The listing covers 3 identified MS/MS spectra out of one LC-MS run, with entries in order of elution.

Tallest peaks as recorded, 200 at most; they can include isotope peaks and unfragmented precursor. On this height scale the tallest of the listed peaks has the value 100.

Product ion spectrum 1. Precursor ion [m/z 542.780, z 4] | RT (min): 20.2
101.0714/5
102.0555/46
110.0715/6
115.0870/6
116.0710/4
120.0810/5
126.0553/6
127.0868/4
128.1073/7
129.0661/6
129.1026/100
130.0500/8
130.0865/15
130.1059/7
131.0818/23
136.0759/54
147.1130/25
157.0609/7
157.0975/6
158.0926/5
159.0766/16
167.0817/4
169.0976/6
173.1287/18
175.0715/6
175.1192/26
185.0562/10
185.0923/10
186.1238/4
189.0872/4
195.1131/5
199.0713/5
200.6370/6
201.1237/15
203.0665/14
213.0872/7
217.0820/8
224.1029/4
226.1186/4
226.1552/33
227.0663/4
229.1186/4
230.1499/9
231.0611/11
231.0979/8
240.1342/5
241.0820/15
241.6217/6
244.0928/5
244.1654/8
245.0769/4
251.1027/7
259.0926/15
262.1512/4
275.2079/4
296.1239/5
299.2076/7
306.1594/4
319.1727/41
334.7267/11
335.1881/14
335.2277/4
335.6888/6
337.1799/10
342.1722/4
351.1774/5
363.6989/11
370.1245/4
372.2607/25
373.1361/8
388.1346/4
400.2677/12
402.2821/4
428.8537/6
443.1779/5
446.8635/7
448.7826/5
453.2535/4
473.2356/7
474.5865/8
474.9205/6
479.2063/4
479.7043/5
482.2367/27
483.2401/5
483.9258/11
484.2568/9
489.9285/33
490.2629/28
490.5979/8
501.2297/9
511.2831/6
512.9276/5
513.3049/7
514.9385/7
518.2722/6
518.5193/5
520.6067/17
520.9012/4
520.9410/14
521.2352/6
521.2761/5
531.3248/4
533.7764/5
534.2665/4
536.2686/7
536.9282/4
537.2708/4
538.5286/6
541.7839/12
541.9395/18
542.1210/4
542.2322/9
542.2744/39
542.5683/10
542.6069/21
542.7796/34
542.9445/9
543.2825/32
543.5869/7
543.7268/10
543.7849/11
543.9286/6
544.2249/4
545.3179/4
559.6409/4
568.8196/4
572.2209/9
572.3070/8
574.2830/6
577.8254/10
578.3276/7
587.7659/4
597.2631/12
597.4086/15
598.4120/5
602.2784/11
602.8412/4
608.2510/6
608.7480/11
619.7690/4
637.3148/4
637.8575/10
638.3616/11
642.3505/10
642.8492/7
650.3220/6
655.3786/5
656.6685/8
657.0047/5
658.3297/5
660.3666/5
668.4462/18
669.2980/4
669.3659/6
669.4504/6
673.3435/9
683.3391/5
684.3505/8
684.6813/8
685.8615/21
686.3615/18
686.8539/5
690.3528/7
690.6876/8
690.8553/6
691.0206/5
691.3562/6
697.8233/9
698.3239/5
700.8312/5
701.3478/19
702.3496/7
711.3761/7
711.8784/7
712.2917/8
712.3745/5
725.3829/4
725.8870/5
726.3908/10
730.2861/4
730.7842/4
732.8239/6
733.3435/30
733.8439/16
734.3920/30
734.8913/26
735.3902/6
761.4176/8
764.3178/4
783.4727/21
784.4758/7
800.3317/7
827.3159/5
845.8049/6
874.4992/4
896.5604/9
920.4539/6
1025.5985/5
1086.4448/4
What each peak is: 147.1130 -> y1, 275.2079 -> y2, 372.2607 -> y3, 597.4086 -> y5, 299.2076 -> y5^2, 668.4462 -> y6, 334.7267 -> y6^2, 783.4727 -> y7, 896.5604 -> y8, 448.7826 -> y8^2, 1025.5985 -> y9, 513.3049 -> y9^2, 577.8254 -> y10^2, 642.3505 -> y11^2, 685.8615 -> y12^2, 734.3920 -> y13^2, 489.9285 -> y13^3, 920.4539 -> y16^2, 656.6685 -> y17^3, 690.3528 -> y18^3, 201.1237 -> b2, 572.3070 -> b5, 701.3478 -> b6, 351.1774 -> b6^2, 129.1026 -> y1-H2O, 130.0865 -> y1-NH3, 568.8196 -> y10-H2O^2, 725.3829 -> y13-H2O^2, 683.3391 -> b6-H2O, 342.1722 -> b6-H2O^2, 173.1287 -> a2, 538.5286 -> parent-NH3^4, 542.7796 -> parent^4, 370.1245 -> internal EEE-H2O, 373.1361 -> internal NEE, 388.1346 -> internal EEE, 443.1779 -> internal EEPS, 473.2356 -> internal TKNE, 501.2297 -> internal KNEE, 572.2209 -> internal PSEEE, 102.0555 -> Imm-E, 130.1059 -> y1-H2O isotope, 335.2277 -> y6^2 isotope, 490.2629 -> y13^3 isotope, 490.5979 -> y13^3 2nd isotope, 578.3276 -> y10^2 isotope, 598.4120 -> y5 isotope, 642.8492 -> y11^2 isotope, 657.0047 -> y17^3 isotope, 669.4504 -> y6 isotope, 686.3615 -> y12^2 isotope, 690.6876 -> y18^3 isotope, 691.0206 -> y18^3 2nd isotope, 691.3562 -> y18^3 3rd isotope, 702.3496 -> b6 isotope, 725.8870 -> y13-H2O^2 isotope, 734.8913 -> y13^2 isotope, 735.3902 -> y13^2 2nd isotope, 784.4758 -> y7 isotope
Putative IDs: {"VTKNEEPSEEEIDAPKPKK": "90%"}
Chemical formula: C93H154N24O35
Explained intensity: 39%
Bonds covered: 16 of 18
Order not shown by the fragments: N4-E5, P15-K16

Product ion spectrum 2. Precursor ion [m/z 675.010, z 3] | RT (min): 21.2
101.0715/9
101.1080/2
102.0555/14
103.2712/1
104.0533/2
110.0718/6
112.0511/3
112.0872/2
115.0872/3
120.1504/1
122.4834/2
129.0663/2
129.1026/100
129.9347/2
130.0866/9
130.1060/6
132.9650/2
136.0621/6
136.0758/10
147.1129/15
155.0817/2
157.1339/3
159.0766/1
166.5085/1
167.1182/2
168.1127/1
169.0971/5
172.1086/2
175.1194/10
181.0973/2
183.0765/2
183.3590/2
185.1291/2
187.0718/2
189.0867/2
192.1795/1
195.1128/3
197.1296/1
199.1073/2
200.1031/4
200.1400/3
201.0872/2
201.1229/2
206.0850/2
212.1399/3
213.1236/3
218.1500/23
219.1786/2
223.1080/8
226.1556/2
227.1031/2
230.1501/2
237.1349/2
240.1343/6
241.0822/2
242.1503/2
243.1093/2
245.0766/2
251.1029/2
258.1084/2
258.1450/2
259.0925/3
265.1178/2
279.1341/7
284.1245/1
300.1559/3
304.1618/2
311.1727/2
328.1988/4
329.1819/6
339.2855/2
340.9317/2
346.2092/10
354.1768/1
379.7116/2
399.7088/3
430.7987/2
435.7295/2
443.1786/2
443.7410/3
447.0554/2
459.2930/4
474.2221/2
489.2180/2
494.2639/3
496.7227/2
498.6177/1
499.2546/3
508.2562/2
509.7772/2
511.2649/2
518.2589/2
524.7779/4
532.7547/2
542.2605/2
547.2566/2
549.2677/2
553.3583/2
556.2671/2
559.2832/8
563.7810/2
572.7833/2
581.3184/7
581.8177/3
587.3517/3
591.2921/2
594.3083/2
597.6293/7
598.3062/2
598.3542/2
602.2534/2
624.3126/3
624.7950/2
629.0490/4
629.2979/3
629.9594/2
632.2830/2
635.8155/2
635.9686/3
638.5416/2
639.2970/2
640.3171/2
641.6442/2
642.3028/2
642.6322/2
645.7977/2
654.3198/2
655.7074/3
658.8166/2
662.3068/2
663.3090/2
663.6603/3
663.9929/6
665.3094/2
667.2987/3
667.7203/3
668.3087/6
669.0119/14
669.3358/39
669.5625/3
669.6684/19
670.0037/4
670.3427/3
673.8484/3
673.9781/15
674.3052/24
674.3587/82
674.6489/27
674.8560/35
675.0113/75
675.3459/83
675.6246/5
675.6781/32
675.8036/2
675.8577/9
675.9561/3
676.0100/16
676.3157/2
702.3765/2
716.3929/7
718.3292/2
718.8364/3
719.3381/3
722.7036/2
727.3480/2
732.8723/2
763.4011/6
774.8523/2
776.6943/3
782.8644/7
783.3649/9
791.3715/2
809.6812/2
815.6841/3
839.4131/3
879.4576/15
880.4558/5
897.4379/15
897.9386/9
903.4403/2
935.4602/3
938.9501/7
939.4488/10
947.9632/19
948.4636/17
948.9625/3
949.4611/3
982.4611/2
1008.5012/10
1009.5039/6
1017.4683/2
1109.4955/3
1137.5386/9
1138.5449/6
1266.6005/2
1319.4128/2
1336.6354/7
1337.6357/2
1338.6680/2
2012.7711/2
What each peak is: 147.1129 -> y1, 218.1500 -> y2, 346.2092 -> y3, 459.2930 -> y4, 587.3517 -> y5, 716.3929 -> y6, 879.4576 -> y7, 1008.5012 -> y8, 1137.5386 -> y9, 1336.6354 -> y11, 732.8723 -> y12^2, 897.4379 -> y15^2, 947.9632 -> y16^2, 230.1501 -> b2, 559.2832 -> b5, 379.7116 -> b7^2, 443.7410 -> b8^2, 572.7833 -> b10^2, 654.3198 -> b11^2, 718.8364 -> b12^2, 782.8644 -> b13^2, 839.4131 -> b14^2, 903.4403 -> b15^2, 938.9501 -> b16^2, 129.1026 -> y1-H2O, 130.0866 -> y1-NH3, 200.1400 -> y2-H2O, 201.1229 -> y2-NH3, 328.1988 -> y3-H2O, 329.1819 -> y3-NH3, 624.7950 -> y10-NH3^2, 939.4488 -> y16-NH3^2, 212.1399 -> b2-H2O, 213.1236 -> b2-NH3, 300.1559 -> b3-NH3, 542.2605 -> b5-NH3, 499.2546 -> b9-H2O^2, 563.7810 -> b10-H2O^2, 645.7977 -> b11-NH3^2, 101.1080 -> a1, 669.3358 -> parent-NH3^3, 675.0113 -> parent^3, 172.1086 -> internal AQ-CO, 189.0867 -> internal TS, 200.1031 -> internal AQ, 241.0822 -> internal EE-H2O, 242.1503 -> internal QI, 243.1093 -> internal NQ, 258.1084 -> internal QE, 259.0925 -> internal EE, 101.0715 -> Imm-Q, 102.0555 -> Imm-E, 136.0758 -> Imm-Y, 130.1060 -> y1-H2O isotope, 669.6684 -> parent-NH3^3 isotope, 670.0037 -> parent-NH3^3 2nd isotope, 670.3427 -> parent-NH3^3 3rd isotope, 675.3459 -> parent^3 isotope, 675.6781 -> parent^3 2nd isotope, 719.3381 -> b12^2 isotope, 783.3649 -> b13^2 isotope, 880.4558 -> y7 isotope, 897.9386 -> y15^2 isotope, 948.4636 -> y16^2 isotope, 948.9625 -> y16^2 2nd isotope, 949.4611 -> y16^2 3rd isotope, 1009.5039 -> y8 isotope, 1138.5449 -> y9 isotope, 1337.6357 -> y11 isotope
Putative IDs: {"KTSNQKAQEEYEQIQAK": "99%"}
Chemical formula: C85H139N25O32
Explained intensity: 57%
Bonds covered: 14 of 16
Order not shown by the fragments: S3-Q5

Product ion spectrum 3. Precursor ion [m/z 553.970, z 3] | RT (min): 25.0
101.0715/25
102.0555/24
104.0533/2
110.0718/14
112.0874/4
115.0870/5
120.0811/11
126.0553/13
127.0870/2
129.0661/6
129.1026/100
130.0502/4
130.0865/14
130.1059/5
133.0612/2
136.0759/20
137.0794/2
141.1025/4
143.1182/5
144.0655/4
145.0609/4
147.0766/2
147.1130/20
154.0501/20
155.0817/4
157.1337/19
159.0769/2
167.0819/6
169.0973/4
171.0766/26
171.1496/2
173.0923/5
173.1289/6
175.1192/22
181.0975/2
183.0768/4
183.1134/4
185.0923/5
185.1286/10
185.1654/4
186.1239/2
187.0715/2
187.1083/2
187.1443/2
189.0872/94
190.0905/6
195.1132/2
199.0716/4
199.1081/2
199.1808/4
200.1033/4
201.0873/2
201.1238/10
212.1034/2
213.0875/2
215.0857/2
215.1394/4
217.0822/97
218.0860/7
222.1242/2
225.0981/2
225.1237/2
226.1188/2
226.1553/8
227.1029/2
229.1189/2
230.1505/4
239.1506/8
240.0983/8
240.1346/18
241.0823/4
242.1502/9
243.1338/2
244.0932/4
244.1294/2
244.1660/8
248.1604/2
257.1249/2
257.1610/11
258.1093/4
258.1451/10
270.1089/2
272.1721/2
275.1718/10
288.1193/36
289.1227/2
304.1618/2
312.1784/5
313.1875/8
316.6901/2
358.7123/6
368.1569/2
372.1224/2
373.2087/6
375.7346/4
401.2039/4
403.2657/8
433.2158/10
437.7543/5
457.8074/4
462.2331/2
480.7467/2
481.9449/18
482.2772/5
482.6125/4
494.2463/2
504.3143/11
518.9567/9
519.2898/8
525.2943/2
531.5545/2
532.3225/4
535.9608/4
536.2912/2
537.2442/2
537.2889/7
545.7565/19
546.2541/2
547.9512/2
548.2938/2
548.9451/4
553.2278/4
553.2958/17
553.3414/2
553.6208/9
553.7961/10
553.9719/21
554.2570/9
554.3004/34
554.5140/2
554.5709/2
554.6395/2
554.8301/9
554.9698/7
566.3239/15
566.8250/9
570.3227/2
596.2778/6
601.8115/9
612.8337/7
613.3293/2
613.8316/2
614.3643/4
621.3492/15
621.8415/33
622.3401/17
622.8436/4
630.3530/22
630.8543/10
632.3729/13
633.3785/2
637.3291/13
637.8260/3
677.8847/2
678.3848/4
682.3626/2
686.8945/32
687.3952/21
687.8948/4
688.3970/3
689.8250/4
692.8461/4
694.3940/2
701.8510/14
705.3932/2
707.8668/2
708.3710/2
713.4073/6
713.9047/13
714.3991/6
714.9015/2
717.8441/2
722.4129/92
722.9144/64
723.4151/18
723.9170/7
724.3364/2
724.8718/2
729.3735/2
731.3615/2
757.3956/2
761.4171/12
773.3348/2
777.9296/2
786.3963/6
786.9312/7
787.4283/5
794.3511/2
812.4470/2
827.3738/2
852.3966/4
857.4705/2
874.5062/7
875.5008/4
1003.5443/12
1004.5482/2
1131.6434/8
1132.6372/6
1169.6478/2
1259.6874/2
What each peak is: 147.1130 -> y1, 275.1718 -> y2, 403.2657 -> y3, 504.3143 -> y4, 632.3729 -> y5, 316.6901 -> y5^2, 761.4171 -> y6, 874.5062 -> y7, 437.7543 -> y7^2, 1003.5443 -> y8, 1131.6434 -> y9, 566.3239 -> y9^2, 1259.6874 -> y10, 630.3530 -> y10^2, 686.8945 -> y11^2, 722.4129 -> y12^2, 481.9449 -> y12^3, 786.9312 -> y13^2, 217.0822 -> b2, 288.1193 -> b3, 401.2039 -> b4, 786.3963 -> b7, 757.3956 -> b13^2, 129.1026 -> y1-H2O, 130.0865 -> y1-NH3, 257.1610 -> y2-H2O, 258.1451 -> y2-NH3, 614.3643 -> y5-H2O, 857.4705 -> y7-NH3, 621.3492 -> y10-H2O^2, 621.8415 -> y10-NH3^2, 677.8847 -> y11-H2O^2, 678.3848 -> y11-NH3^2, 713.4073 -> y12-H2O^2, 713.9047 -> y12-NH3^2, 777.9296 -> y13-H2O^2, 199.0716 -> b2-H2O, 270.1089 -> b3-H2O, 189.0872 -> a2, 373.2087 -> a4, 548.2938 -> parent-NH3^3, 553.9719 -> parent^3, 157.1337 -> internal AI-CO, 173.0923 -> internal EA-CO, 183.0768 -> internal EA-H2O, 185.1286 -> internal AI, 201.0873 -> internal EA, 215.1394 -> internal EL-CO, 225.1237 -> internal EL-H2O, 230.1505 -> internal TK, 240.0983 -> internal EQ-H2O, 242.1502 -> internal IQ, 243.1338 -> internal EL, 258.1093 -> internal EQ, 313.1875 -> internal AIQ, 101.0715 -> Imm-Q, 102.0555 -> Imm-E, 130.1059 -> y1-H2O isotope, 190.0905 -> a2 isotope, 218.0860 -> b2 isotope, 289.1227 -> b3 isotope, 482.2772 -> y12^3 isotope, 482.6125 -> y12^3 2nd isotope, 566.8250 -> y9^2 isotope, 622.3401 -> y10-NH3^2 isotope, 622.8436 -> y10-NH3^2 2nd isotope, 630.8543 -> y10^2 isotope, 633.3785 -> y5 isotope, 687.3952 -> y11^2 isotope, 687.8948 -> y11^2 2nd isotope, 688.3970 -> y11^2 3rd isotope, 722.9144 -> y12^2 isotope, 723.4151 -> y12^2 2nd isotope, 723.9170 -> y12^2 3rd isotope, 787.4283 -> y13^2 isotope, 1004.5482 -> y8 isotope, 1132.6372 -> y9 isotope
Putative IDs: {"SEAIQKELEQTKQK": "99%"}
Chemical formula: C70H122N20O26
Explained intensity: 64%
Bonds covered: 13 of 13
Order not shown by the fragments: none

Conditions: Organism of origin: Homo sapiens. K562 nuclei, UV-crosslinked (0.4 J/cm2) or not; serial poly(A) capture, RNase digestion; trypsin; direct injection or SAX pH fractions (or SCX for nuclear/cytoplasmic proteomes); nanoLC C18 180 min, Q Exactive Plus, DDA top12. The sample: strain: K562; material: nuclear fraction; extract: total protein; method: nanoLC-MS/MS Q Exactive Plus, data-dependent. Protease: trypsin. MS2 fragmentation method: HCD.